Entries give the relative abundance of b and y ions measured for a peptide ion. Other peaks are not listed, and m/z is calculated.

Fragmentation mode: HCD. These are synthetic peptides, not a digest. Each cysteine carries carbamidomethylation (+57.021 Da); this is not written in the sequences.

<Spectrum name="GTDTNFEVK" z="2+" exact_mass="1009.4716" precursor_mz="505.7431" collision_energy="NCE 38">
<mass>147.11 159.08 246.18 274.10 318.67 369.20 375.15 375.22 522.29 636.34 737.38 852.41</mass>
<i>802 579 999 46 4 4 35 306 442 272 333 355</i>
<label>"y1" "b2" "y2" "b3" "y5++" "y6++" "b4" "y3" "y4" "y5" "y6" "y7"</label>
</Spectrum>

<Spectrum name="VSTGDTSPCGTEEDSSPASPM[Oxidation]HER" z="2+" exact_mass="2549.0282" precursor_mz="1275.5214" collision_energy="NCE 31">
<mass>175.12 187.11 304.16 441.22 460.20 561.25 588.26 648.28 685.31 772.34 843.38 903.36 905.37 940.43 951.88 962.39 995.40 1027.46 1045.92 1063.44 1103.44 1114.49 1131.95 1182.47 1225.99 1229.52 1358.56 1436.55 1487.61 1588.65 1610.61 1645.68 1902.76</mass>
<i>323 39 290 259 111 86 43 159 962 472 93 40 80 999 938 56 224 254 235 63 64 549 104 137 200 176 194 85 109 43 49 143 212</i>
<label>"y1" "b2" "y2" "y3" "b5" "b6" "y4" "b7" "y5" "y6" "y7" "y16++" "b9" "y8" "y17++" "b10" "y18++" "y9" "y19++" "b11" "y20++" "y10" "y21++" "y22++" "y23++" "y11" "y12" "b14" "y13" "y14" "b16" "y15" "y17"</label>
</Spectrum>

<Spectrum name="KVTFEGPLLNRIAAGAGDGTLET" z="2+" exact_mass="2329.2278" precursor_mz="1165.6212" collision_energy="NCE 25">
<mass>228.17 329.22 476.29 605.33 635.29 662.35 692.31 820.37 848.48 872.49 891.41 905.99 934.50 962.44 985.03 1041.57 1052.04 1106.09 1345.67</mass>
<i>42 36 48 157 35 63 107 82 41 35 75 999 42 41 148 281 39 629 51</i>
<label>"b2" "b3" "b4" "b5" "y6" "b6" "y7" "y9" "b17++" "b8" "y10" "b18++" "b19++" "y11" "b20++" "b21++" "y21++" "b22++" "y14"</label>
</Spectrum>

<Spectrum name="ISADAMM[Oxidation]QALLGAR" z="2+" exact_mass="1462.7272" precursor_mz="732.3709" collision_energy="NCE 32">
<mass>175.12 201.12 246.16 272.16 303.18 387.19 416.26 438.24 458.22 503.76 529.35 539.28 589.27 596.79 600.38 632.31 728.44 736.30 864.36 875.48 935.40 1006.52 1048.48 1077.55 1192.58 1263.62 1350.65</mass>
<i>282 375 122 43 965 213 698 36 86 106 555 43 22 15 819 28 999 38 20 421 74 590 26 377 332 209 179</i>
<label>"y1" "b2" "y2" "b3" "y3" "b4" "y4" "y8++" "b5" "y9++" "y5" "y10++" "b6" "y11++" "y6" "y12++" "y7" "b7" "b8" "y8" "b9" "y9" "b10" "y10" "y11" "y12" "y13"</label>
</Spectrum>